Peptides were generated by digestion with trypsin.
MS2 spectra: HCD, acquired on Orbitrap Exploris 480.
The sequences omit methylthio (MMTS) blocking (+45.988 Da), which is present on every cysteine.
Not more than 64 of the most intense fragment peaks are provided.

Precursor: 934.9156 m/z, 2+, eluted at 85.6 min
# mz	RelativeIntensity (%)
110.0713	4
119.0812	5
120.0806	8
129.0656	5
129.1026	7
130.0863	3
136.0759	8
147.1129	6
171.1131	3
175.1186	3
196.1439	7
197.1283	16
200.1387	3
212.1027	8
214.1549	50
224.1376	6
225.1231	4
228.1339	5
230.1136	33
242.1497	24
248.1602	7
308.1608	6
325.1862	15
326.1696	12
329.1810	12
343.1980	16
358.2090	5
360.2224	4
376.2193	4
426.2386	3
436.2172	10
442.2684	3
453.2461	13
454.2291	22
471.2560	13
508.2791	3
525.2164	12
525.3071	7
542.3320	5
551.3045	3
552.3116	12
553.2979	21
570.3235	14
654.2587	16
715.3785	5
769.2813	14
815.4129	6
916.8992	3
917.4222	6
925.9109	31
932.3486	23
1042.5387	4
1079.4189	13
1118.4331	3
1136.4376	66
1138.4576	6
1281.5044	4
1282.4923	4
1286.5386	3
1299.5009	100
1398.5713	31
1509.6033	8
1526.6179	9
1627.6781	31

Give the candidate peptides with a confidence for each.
{"QITQVYGFYDECQTK": "near certain, 99%"}

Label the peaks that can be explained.
1299.5009,y10
1136.4376,y9
214.1549,a2
230.1136,internal-TQ
925.9109,p-H2O++
1398.5713,y11
1627.6781,y13
242.1497,b2
932.3486,y7
454.2291,b4-NH3
553.2979,b5-NH3
343.1980,b3
654.2587,y5
325.1862,b3-H2O
769.2813,y6
570.3235,b5
471.2560,b4
453.2461,b4-H2O
1079.4189,y8
326.1696,b3-NH3
525.2164,y4
329.1810,internal-TQV
552.3116,b5-H2O
1526.6179,y12
120.0806,immonium F
212.1027,internal-TQ-H2O
136.0759,immonium Y
1509.6033,y12-NH3
248.1602,y2
129.1026,y1-H2O
224.1376,b2-H2O
147.1129,y1
228.1339,internal-QV
542.3320,a5
715.3785,b6-H2O
358.2090,y3-H2O
376.2193,y3
225.1231,b2-NH3
130.0863,y1-NH3
200.1387,internal-QV-CO
1118.4331,y9-H2O
442.2684,internal-ITQV

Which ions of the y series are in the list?
y1, y2, y3, y4, y5, y6, y7, y8, y9, y10, y11, y12 and y13.